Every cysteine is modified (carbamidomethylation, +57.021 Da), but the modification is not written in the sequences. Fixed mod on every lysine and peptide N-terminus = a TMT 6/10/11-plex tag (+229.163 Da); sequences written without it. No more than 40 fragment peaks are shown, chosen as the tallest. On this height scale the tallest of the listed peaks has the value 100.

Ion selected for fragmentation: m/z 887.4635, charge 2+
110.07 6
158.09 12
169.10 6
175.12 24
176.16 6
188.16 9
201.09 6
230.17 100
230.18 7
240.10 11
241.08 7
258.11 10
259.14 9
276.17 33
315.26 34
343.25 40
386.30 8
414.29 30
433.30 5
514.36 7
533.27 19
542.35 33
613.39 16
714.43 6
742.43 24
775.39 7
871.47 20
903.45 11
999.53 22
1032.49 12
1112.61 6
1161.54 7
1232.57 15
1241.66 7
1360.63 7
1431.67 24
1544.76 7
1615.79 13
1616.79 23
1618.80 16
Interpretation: LAQAEEQLEQETR (99%)
Elemental formula: C71[13C]4H125N20[15N]O28; Calculated monoisotopic mass: 1772.9107 Da; Precursor error: +1.0 ppm; Explained intensity: 84%; Bond coverage: 11 of 12; Protein match: Myosin-14 (MYH14, Q7Z406); Order not shown by the fragments: Q10-E11
Fragment annotation:
y1-NH3: 158.09
y1: 175.12
AE internal: 201.09
whole tag: 230.17
EQ-H2O internal: 240.10
EQ internal: 258.11
y2-NH3: 259.14
y2: 276.17
a1: 315.26
b1: 343.25
a2: 386.30
b2: 414.29
a3: 514.36
y4: 533.27
b3: 542.35
b4: 613.39
a5: 714.43
b5: 742.43
y6: 775.39
b6: 871.47
y7: 903.45
b7: 999.53
y8: 1032.49
b8: 1112.61
y9: 1161.54
y10: 1232.57
b9: 1241.66
y11: 1360.63
y12: 1431.67

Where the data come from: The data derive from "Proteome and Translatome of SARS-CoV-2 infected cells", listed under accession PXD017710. Origin (species): Homo sapiens. The sample: run type: fraction series; material: cells; fraction: 1. The peptides come from proteins digested with trypsin. Instrument: Q Exactive HF; fragmentation: HCD.